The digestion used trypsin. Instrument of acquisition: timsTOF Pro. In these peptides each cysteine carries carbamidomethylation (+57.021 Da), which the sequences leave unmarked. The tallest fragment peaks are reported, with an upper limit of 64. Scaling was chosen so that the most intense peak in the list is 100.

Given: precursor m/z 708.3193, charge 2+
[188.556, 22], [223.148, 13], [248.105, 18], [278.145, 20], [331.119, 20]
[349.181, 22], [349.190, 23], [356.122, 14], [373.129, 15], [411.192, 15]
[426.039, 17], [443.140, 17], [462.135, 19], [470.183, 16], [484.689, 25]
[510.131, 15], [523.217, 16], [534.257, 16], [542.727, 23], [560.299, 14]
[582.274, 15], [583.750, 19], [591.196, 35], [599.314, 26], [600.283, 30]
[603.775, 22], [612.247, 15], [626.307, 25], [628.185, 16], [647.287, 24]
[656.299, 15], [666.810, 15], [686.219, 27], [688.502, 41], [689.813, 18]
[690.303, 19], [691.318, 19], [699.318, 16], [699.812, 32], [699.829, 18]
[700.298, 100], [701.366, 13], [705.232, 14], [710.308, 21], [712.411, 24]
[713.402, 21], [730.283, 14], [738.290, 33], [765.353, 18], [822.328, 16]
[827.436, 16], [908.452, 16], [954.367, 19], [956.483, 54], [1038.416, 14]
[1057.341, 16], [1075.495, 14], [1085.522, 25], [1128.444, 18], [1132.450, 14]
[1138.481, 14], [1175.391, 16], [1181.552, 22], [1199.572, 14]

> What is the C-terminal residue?
Lysine (K)

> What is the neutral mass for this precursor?
With 1.00728 as the proton mass, (m/z − 1.00728) × 2 = 1414.624 Da.

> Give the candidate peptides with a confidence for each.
{"SENEEDLHIAMK": "99%"}

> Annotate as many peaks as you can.
956.483 (y(8)+); 699.812 (p-NH3++); 600.283 (y(10)++); 686.219 (b(6)-H2O+); 1085.522 (y(9)+); 712.411 (y(6)+); 349.190 (y(3)+); 1181.552 (y(10)-H2O+); 331.119 (b(3)+); 954.367 (b(8)+); 443.140 (b(4)-NH3+); 699.318 (p-H2O++); 534.257 (y(9)-H2O++); 827.436 (y(7)+); 656.299 (y(11)-NH3++); 373.129 (internal ENE); 1199.572 (y(10)+); 1138.481 (b(10)+)

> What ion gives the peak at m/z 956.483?
Assignment for m/z 956.483: y(8)+, i.e. the last 8 residues (EDLHIAMK), charge 1+.

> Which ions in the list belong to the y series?
y3, y6, y7, y8, y9 and y10.

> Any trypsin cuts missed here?
No, none.

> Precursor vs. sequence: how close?
Theoretical m/z 708.3272; mass error -11.2 ppm.